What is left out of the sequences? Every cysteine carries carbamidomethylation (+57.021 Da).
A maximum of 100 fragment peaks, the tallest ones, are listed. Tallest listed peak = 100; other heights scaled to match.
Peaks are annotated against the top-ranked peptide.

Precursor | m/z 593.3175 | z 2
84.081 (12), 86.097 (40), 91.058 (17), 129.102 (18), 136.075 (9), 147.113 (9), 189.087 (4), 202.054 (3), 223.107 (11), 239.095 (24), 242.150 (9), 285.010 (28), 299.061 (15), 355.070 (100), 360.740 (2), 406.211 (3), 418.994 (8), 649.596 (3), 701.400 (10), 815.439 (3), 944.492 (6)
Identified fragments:
* 147.113 = y(1) +K
* 406.211 = y(3) +CV
* 701.400 = y(6) +PVV
* 815.439 = y(7) +N
* 944.492 = y(8) +E
* 242.150 = b(2) +LQ
* 129.102 = y(1)-H2O
* 84.081 = imm(K-NH3)
* 86.097 = imm(L/I)
Sequence: LQENPVVCVK
P(correct): 99%
PTMs: only the fixed ones
Monoisotopic mass: 1184.6223 Da
Explained intensity: 33%
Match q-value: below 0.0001
Protein: Leucine-rich repeat-containing protein let-4 (sym-1, G5EFP4)
Residues: 402-411
Protein's organism: Caenorhabditis elegans
Residues the ladder does not order: L1-Q2, P5-V7, C8-V9

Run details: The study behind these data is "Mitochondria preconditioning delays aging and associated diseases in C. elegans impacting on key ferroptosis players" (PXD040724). Species of origin: Caenorhabditis elegans. About 4000 worms per sample lysed with a TissueLyser II, in-solution tryptic digestion, micro-SPE clean-up, LC-MS/MS on a Q Exactive. Digest: trypsin. The spectra were recorded on Q Exactive.